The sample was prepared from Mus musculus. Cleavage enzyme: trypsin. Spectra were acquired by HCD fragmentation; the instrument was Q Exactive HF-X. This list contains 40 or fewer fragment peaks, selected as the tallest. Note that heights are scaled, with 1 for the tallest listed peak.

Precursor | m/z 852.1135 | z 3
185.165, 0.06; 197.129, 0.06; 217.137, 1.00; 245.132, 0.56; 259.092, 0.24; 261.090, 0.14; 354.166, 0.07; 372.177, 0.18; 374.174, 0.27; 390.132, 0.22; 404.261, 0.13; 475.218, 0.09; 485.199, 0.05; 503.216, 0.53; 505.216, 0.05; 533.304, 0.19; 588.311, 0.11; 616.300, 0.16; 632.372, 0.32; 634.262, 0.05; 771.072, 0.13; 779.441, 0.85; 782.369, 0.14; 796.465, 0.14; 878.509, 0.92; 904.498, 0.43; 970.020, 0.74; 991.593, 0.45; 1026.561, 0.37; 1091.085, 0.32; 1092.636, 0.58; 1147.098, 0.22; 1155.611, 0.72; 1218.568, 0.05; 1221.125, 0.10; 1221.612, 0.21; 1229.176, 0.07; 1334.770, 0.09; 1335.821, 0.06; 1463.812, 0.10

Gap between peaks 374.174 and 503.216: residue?
Observed 129.042, residue mass 129.043, matched to glutamate (E).

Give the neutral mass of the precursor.
Computed: 2553.319 Da. Method: (m/z − 1.00728) × 3.

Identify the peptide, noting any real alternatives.
LMEEIMSEKENKTIVFVETKR, very high, 99%

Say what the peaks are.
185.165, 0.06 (none); 197.129, 0.06 (none); 217.137, 1.00 (a_2); 245.132, 0.56 (b_2); 259.092, 0.24 (EE internal); 261.090, 0.14 (ME internal); 354.166, 0.07 (EEI-18 internal); 372.177, 0.18 (EEI internal); 374.174, 0.27 (b_3); 390.132, 0.22 (MEE internal); 404.261, 0.13 (y_3); 475.218, 0.09 (a_4); 485.199, 0.05 (none); 503.216, 0.53 (b_4); 505.216, 0.05 (none); 533.304, 0.19 (y_4); 588.311, 0.11 (none); 616.300, 0.16 (b_5); 632.372, 0.32 (y_5); 634.262, 0.05 (none); 771.072, 0.13 (none); 779.441, 0.85 (y_6); 782.369, 0.14 (b_13(2+)); 796.465, 0.14 (y_13(2+)); 878.509, 0.92 (y_7); 904.498, 0.43 (y_15(2+)); 970.020, 0.74 (y_16(2+)); 991.593, 0.45 (y_8); 1026.561, 0.37 (y_17(2+)); 1091.085, 0.32 (y_18(2+)); 1092.636, 0.58 (y_9); 1147.098, 0.22 (y_19-17(2+)); 1155.611, 0.72 (y_19(2+)); 1218.568, 0.05 (none); 1221.125, 0.10 (y_20(2+)); 1221.612, 0.21 (none); 1229.176, 0.07 (none); 1334.770, 0.09 (y_11); 1335.821, 0.06 (none); 1463.812, 0.10 (y_12)

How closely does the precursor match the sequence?
Theoretical m/z 852.1134; mass error +0.2 ppm.

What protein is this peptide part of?
Probable ATP-dependent RNA helicase DDX5 (Ddx5, Q61656), residues 332 to 352.